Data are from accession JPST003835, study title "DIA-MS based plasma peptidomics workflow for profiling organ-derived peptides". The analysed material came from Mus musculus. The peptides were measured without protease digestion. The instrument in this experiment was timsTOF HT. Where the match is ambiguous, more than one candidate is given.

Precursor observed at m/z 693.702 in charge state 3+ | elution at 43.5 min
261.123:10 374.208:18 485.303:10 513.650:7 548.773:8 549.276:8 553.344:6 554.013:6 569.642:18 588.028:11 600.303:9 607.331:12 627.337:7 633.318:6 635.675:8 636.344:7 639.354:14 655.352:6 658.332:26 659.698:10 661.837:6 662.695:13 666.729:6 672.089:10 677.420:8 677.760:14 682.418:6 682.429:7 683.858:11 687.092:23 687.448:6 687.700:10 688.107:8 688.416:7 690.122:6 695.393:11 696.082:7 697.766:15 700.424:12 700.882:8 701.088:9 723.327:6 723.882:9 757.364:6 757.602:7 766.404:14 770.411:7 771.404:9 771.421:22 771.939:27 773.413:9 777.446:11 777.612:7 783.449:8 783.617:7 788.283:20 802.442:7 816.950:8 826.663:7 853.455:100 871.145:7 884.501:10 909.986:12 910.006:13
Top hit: YPIPELGPNDVLLKMHSVG
Probability: 90%
Modifications: none; Molecular formula: C95H151N23O27S; Explained intensity: 35%; Source protein: Sorbitol dehydrogenase (Sord, Q64442); Taxon: Mus musculus; Precursor neutral mass: 2078.084 Da
Assigned peaks: y6 at 658.332, y7 at 771.421, y8 at 884.501, y12++ at 655.352, y13++ at 683.858, y16++ at 853.455, y17++ at 909.986, y18+++ at 639.354, b2 at 261.123, b3 at 374.208, b5 at 600.303, b7 at 770.411, p-H2O+++ at 687.700